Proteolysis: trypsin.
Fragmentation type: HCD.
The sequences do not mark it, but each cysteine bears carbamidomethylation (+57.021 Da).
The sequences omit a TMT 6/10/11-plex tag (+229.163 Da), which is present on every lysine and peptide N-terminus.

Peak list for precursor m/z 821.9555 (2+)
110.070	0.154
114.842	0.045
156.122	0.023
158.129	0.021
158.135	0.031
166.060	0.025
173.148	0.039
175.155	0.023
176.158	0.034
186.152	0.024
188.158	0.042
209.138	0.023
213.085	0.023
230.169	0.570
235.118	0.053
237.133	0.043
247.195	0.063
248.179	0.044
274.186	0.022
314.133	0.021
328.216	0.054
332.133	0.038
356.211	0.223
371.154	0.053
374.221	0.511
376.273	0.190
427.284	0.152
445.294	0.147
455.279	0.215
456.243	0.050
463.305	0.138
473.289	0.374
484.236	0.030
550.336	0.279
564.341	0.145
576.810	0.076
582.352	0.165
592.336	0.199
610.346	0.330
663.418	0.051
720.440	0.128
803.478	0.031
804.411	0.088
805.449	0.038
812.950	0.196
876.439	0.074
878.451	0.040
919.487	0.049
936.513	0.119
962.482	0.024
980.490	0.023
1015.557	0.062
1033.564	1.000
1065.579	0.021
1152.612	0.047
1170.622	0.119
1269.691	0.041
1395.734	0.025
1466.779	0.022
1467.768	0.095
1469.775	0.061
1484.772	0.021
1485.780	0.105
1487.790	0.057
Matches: unidentified
Neutral mass: 1641.896 Da